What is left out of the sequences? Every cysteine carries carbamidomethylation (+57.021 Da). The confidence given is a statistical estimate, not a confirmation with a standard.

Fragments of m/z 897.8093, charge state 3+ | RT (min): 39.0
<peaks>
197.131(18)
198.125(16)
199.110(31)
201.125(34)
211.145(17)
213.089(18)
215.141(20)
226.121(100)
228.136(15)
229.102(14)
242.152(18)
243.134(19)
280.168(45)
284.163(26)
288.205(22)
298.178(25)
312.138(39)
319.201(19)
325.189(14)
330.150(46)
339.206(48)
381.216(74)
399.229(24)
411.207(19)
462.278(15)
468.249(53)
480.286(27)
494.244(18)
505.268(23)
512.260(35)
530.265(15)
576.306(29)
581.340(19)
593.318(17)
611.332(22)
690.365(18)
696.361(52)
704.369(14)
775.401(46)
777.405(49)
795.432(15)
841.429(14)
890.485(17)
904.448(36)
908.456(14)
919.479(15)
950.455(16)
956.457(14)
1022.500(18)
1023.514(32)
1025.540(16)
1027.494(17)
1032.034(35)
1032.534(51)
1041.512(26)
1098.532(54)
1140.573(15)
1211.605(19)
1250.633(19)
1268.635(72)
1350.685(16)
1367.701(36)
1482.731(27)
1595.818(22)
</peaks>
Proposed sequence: MPTVTVPQLELDVGLGHEAQAGETAK, probability 99%
Modified residues: none
Monoisotopic mass: 2690.3585 Da
Mass error: +17.7 ppm
Intensity explained: 73%
Bonds covered: 18 of 25
Neutral mass: 2690.406 Da
Order not fixed by the main ion series: M1-P2, V4-T5, P7-Q8, L9-E10, G22-E23, T24-K26
Ion assignments:
| m/z | ion |
|---|---|
| 319.201 | y3+ |
| 505.268 | y5+ |
| 576.306 | y6+ |
| 704.369 | y7+ |
| 775.401 | y8+ |
| 904.448 | y9+ |
| 1041.512 | y10+ |
| 1098.532 | y11+ |
| 1211.605 | y12+ |
| 1268.635 | y13+ |
| 1367.701 | y14+ |
| 1482.731 | y15+ |
| 1595.818 | y16+ |
| 919.479 | y18++ |
| 1032.034 | y20++ |
| 229.102 | b2+ |
| 330.150 | b3+ |
| 530.265 | b5+ |
| 201.125 | y2-NH3+ |
| 1250.633 | y13-H2O+ |
| 1350.685 | y14-NH3+ |
| 1023.514 | y20-NH3++ |
| 312.138 | b3-H2O+ |
| 411.207 | b4-H2O+ |
| 512.260 | b5-H2O+ |
| 611.332 | b6-H2O+ |
| 197.131 | int. VP |
| 198.125 | int. PQ-CO |
| 199.110 | int. PT |
| 215.141 | int. LE-CO |
| 226.121 | int. PQ |
| 228.136 | int. GLG |
| 242.152 | int. QL |
| 243.134 | int. LE |
| 280.168 | int. PTV-H2O |
| 298.178 | int. PTV |
| 325.189 | int. VPQ |
| 339.206 | int. PQL |
| 399.229 | int. PTVT |
| 468.249 | int. PQLE |
| 696.361 | int. PQLELD |
| 1032.534 | y20++ 13C |

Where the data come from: The study covers Rattus norvegicus and Cavia porcellus. Sample conditions: run type: fraction series; material: cochlea (whole tissue); health: healthy; extract: SDS-PAGE in-gel trypsin digest; fraction: gel slice 2. Protein digestion was performed with trypsin. MS/MS on Q Exactive, fragmentation by HCD.